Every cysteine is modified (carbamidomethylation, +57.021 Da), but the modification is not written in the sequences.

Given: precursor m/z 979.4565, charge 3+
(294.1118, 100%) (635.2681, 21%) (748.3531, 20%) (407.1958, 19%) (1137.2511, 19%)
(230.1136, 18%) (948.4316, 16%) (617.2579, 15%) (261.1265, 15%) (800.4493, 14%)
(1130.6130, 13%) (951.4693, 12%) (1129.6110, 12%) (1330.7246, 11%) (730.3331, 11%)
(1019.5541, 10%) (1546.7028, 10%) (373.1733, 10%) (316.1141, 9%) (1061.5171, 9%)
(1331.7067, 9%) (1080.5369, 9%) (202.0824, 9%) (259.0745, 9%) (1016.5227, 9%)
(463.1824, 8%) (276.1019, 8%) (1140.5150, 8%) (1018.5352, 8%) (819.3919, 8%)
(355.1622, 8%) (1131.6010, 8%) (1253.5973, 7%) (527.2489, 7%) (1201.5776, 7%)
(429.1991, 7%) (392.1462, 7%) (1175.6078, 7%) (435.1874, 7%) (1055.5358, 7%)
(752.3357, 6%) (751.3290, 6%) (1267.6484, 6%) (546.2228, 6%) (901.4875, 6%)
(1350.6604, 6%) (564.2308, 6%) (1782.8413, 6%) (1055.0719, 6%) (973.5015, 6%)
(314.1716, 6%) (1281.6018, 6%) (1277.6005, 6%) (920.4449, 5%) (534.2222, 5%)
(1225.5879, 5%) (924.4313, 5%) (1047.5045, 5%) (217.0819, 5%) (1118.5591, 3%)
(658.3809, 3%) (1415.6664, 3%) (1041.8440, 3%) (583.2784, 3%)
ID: TAFDEAIAELDTLSEESYKDSTLIM(ox)Q (very strong, 99%)
Modifications: oxidation on M25; Mass error: -1.9 ppm; Intensity explained: 53%; Bond coverage: 13 of 25; Protein: 14-3-3 protein zeta/delta (YWHAZ, P63104); Position in protein: 194-219; Organism: Homo sapiens; Neutral mass: 2935.348 Da; Order not fixed by the main ion series: T1-D4, D11-T12, S17-L23, M25-Q26
Assigned peaks: [(217.0819, "DT internal"), (230.1136, "y2-CH4SO"), (261.1265, "IM(ox) internal"), (276.1019, "y2-H2O"), (294.1118, "y2"), (314.1716, "EAI internal"), (316.1141, "DEA internal"), (392.1462, "FDE internal"), (407.1958, "y3"), (429.1991, "DEAI internal"), (435.1874, "b4"), (463.1824, "AFDE internal"), (546.2228, "b5-H2O"), (564.2308, "b5"), (617.2579, "b6-H2O"), (635.2681, "b6"), (730.3331, "y12++"), (748.3531, "b7"), (819.3919, "b8"), (948.4316, "b9"), (1061.5171, "b10"), (1201.5776, "y10"), (1277.6005, "b12"), (1546.7028, "y13")]

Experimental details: Origin (species): Homo sapiens. The spectra were recorded with HCD fragmentation.